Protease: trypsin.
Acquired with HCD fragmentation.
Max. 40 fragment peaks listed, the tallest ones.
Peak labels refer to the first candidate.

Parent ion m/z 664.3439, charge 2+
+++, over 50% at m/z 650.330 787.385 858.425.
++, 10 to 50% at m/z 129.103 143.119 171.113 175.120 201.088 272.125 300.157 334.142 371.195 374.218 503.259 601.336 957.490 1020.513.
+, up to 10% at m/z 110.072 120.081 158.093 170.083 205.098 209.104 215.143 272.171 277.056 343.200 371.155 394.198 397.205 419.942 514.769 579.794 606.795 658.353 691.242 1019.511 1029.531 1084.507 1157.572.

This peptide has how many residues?
Its length is 12 residues.

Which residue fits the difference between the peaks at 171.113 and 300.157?
Gap: 129.044 | Match: glutamate (E) | Residue mass: 129.043

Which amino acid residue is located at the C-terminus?
That is arginine (R).

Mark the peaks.
175.120: y1 +R
374.218: y3 +AQ
503.259: y4 +E
650.330: y5 +F
787.385: y6 +H
394.198: y6++
858.425: y7 +A
957.490: y8 +V
514.769: y9++ +A
1157.572: y10 +E
171.113: b2 +VA
300.157: b3 +E
371.195: b4 +A
158.093: y1-NH3
143.119: a2
343.200: a4
201.088: internal-AE
209.104: internal-AH
272.125: internal-AEA
110.072: imm(H)
120.081: imm(F)

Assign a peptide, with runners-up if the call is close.
1) VAEAVAHFEAQR	99%

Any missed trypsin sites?
The peptide contains none.